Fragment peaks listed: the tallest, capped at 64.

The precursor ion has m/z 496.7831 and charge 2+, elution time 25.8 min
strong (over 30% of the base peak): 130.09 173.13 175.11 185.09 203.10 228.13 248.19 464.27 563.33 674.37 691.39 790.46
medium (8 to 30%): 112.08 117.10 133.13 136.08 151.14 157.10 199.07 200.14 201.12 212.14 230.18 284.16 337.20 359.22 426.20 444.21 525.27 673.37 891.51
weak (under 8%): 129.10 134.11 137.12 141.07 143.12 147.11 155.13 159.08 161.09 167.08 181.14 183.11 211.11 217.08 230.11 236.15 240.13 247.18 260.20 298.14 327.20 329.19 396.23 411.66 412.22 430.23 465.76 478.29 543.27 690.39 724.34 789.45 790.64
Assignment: TTVQVSEPK[+4.0251]
Confidence in the match: confident
Theoretical neutral mass: 991.5488 Da | Matched intensity: 73% | Bonds covered: 7 of 8 | Species: Homo sapiens | Precursor neutral mass: 991.552 Da
Marked peaks: {"y1-H2O": 133.13, "y1-NH3": 134.11, "y1": 151.14, "internal-TV-CO": 173.13, "a2": 175.11, "internal-TV-H2O": 183.11, "b2-H2O": 185.09, "internal-SE-H2O": 199.07, "internal-VQ-CO": 200.14, "internal-TV": 201.12, "b2": 203.10, "internal-SE": 217.08, "internal-VQ": 228.13, "y2-H2O": 230.18, "y2": 248.19, "b3-H2O": 284.16, "internal-VQV": 327.20, "y6-H2O^2+": 337.20, "y3-H2O": 359.22, "b4-H2O": 412.22, "b4": 430.23, "internal-QVSE": 444.21, "y4": 464.27, "y5": 563.33, "y6-NH3": 674.37, "y6": 691.39, "y7": 790.46, "y8": 891.51}

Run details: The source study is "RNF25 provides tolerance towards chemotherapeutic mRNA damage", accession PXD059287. Organism: Homo sapiens. Sample details: strain: HAP1; material: cells; dose: 5 µM; time: 4 hours; extract: diGly (ubiquitin remnant) peptide enrichment. The enzyme used for digestion was trypsin. Instrument: Q Exactive Plus (fragmentation by HCD).